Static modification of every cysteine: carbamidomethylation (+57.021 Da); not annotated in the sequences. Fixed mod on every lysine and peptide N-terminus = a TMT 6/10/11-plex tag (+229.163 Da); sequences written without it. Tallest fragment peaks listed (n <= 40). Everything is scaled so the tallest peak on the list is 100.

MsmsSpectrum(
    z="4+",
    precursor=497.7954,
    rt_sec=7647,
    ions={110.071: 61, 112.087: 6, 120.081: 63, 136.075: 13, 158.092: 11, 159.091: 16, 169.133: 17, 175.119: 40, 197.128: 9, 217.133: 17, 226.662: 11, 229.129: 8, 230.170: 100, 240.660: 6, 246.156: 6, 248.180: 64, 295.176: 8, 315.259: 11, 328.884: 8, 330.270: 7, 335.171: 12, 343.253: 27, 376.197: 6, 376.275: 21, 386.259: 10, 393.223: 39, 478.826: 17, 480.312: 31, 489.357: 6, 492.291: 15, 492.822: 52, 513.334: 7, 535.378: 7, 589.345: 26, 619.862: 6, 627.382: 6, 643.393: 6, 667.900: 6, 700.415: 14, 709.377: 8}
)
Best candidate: LHFKPFGNPVFAR
Confidence in the match: very high, 99%
Molecular formula: C91[13C]8H148N22[15N]2O19
Calculated monoisotopic mass: 1987.1562 Da
Explained intensity: 72%
Bonds covered: 10 of 12
Neutral mass: 1987.152 Da
Residues whose order the peaks leave open: P5-G7
Matched peaks:
175.119: y1
246.156: y2
393.223: y3
492.291: y4
589.345: y5
295.176: y5^2
343.253: b1
480.312: b2
240.660: b2^2
627.382: b3
492.822: b4^2
328.884: b4^3
643.393: b7^2
700.415: b8^2
158.092: y1-17
229.129: y2-17
376.197: y3-17
315.259: a1
169.133: internal-PV-28
197.128: internal-PV
110.071: imm H
112.087: imm R-17
120.081: imm F
230.170: intact tag

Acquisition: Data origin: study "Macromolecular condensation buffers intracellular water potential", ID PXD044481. The sample under study is from Mus musculus. Sample conditions: material: primary lung fibroblasts; tmt channels: control, hypoosmotic, hyperosmotic, low temperature, high temperature (duplicates) mixed in one run. Digest: trypsin. The measurements used Q Exactive as the mass spectrometer and HCD for fragmentation.